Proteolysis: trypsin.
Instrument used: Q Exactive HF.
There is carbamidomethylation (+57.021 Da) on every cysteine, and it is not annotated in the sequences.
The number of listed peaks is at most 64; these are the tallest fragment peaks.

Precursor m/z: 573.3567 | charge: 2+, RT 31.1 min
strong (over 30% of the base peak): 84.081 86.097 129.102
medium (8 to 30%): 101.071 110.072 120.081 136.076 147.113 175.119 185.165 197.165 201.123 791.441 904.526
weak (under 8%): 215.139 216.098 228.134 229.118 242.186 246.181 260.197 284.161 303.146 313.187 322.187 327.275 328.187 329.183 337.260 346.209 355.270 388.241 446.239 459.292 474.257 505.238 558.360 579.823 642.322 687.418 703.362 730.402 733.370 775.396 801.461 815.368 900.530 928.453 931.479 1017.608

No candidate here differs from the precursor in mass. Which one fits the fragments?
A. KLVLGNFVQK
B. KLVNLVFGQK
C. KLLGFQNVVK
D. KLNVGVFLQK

C: KLLGFQNVVK.

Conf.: 0.99
Explained peaks: 147.11 = y1; 246.18 = y2; 459.29 = y4; 791.44 = y7; 904.53 = y8; 1017.61 = y9; 242.19 = b2; 355.27 = b3; 687.42 = b6; 801.46 = b7; 900.53 = b8; 129.10 = y1-H2O; 337.26 = b3-H2O; 327.28 = a3; 313.19 = int(NVV); 446.24 = int(LGFQ); 84.08 = imm K-NH3; 86.10 = imm L/I; 101.07 = imm Q; 120.08 = imm F